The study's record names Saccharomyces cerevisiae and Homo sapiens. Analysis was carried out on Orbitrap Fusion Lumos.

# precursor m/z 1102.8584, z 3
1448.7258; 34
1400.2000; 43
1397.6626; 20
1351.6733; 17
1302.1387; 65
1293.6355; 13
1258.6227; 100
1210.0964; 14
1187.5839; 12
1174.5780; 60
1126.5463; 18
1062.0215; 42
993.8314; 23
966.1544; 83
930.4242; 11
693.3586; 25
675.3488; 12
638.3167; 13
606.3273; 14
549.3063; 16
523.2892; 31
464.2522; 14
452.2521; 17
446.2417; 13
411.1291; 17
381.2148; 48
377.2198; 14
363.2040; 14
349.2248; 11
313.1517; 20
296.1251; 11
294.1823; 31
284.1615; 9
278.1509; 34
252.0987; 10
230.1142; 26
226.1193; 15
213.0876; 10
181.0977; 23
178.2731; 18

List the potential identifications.
1. TQT[Phospho]PPVSPAPQPTEERLPSSPVYEDAASFK	98%

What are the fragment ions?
[(1258.62, "y23^2"), (966.15, "y27^3"), (1302.14, "y24^2"), (1174.58, "y21^2"), (381.21, "y3"), (1400.20, "y26^2"), (1062.02, "y19^2"), (1448.73, "y27^2"), (294.18, "y2"), (523.29, "y5"), (230.11, "b2"), (693.36, "b7-H3PO4"), (313.15, "b3-H3PO4"), (1397.66, "y13"), (1126.55, "y10"), (452.25, "y4"), (1351.67, "y25^2"), (411.13, "b3"), (549.31, "internal-PPVSPA"), (226.12, "internal-PQ"), (606.33, "b6-H3PO4"), (1210.10, "y22^2"), (363.20, "y3-H2O"), (638.32, "y6"), (1293.64, "y24-NH3^2"), (930.42, "y8"), (213.09, "b2-NH3"), (284.16, "internal-PVS")]